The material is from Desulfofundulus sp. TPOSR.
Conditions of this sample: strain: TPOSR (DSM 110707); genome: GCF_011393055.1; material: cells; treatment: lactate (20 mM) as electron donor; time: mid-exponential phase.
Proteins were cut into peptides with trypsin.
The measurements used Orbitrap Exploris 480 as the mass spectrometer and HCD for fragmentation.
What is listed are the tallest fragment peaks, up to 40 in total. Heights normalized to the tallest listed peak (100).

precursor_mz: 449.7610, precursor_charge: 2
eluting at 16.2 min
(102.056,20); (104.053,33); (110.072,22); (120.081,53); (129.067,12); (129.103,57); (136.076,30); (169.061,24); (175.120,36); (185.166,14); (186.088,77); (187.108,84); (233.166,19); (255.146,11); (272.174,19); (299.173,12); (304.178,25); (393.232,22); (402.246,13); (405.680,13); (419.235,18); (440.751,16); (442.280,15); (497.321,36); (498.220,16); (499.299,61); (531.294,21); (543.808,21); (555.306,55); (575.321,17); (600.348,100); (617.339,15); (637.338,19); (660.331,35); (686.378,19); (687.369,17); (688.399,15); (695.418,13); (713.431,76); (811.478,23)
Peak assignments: 169.061 is b2-NH3 | 175.120 is y1 | 186.088 is b2 | 255.146 is y2-NH3 | 272.174 is y2 | 299.173 is b3 | 440.751 is prec-H2O++ | 442.280 is y4 | 499.299 is y5 | 600.348 is y6 | 695.418 is y7-H2O | 713.431 is y7
Hits:
  GQLTGGIPR [confident, 99%]
Error: +4.7 ppm; Intensity explained: 38%; From protein: Probable cell division protein WhiA (whiA, A0A1M6C462); Position in protein: 111-119; Precursor neutral mass: 897.507 Da; Order not shown by the fragments: G1-Q2, G6-I7